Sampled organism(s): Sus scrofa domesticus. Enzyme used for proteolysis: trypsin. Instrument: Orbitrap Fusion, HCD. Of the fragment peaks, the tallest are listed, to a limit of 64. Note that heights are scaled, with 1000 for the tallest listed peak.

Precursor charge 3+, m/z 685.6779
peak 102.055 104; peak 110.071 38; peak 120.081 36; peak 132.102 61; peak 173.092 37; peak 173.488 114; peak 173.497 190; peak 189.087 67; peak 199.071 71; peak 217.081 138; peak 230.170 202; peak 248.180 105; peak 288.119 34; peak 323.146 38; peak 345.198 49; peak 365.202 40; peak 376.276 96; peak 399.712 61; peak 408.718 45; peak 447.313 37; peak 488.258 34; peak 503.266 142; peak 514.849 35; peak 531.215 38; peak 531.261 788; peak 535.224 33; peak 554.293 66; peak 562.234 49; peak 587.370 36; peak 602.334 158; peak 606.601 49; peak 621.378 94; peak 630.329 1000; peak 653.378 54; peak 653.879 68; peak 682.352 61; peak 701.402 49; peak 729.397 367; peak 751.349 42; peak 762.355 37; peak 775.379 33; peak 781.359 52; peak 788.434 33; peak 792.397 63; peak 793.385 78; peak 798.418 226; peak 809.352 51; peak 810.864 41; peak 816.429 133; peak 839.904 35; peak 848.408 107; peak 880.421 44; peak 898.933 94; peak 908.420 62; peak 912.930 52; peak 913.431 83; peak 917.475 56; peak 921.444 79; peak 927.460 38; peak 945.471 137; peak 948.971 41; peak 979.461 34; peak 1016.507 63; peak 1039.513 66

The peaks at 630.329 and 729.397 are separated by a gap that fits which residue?
The residue matching the gap of 99.068 is valine (V), residue mass 99.068.

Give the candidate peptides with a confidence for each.
1. [TMT6plex]-DGEVVSEATQQQH[Carbamidomethyl]EVL [probable, 90%]

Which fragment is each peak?
102.055 [immonium E]; 110.071 [immonium H]; 132.102 [y1]; 173.092 [int(AT)]; 189.087 [int(SE-28)]; 199.071 [int(SE-18)]; 217.081 [int(SE)]; 230.170 [tag ion]; 288.119 [int(SEA)]; 323.146 [int(QH[Carbamidomethyl])]; 345.198 [b1]; 503.266 [a3]; 531.261 [b3]; 554.293 [y4]; 602.334 [a4]; 630.329 [b4]; 682.352 [y5]; 701.402 [a5]; 729.397 [b5]; 788.434 [a6]; 792.397 [y6-18]; 793.385 [y6-17]; 798.418 [b6-18]; 816.429 [b6]; 848.408 [b13^2]; 912.930 [b14^2]; 913.431 [b14^2 isotope]; 917.475 [a7]; 921.444 [y7-17]; 927.460 [b7-18]; 945.471 [b7]; 1016.507 [b8]; 1039.513 [y8]

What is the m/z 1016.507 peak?
m/z: 1016.507 | Ion: b8 | Description: the first 8 residues (DGEVVSEA), charge 1+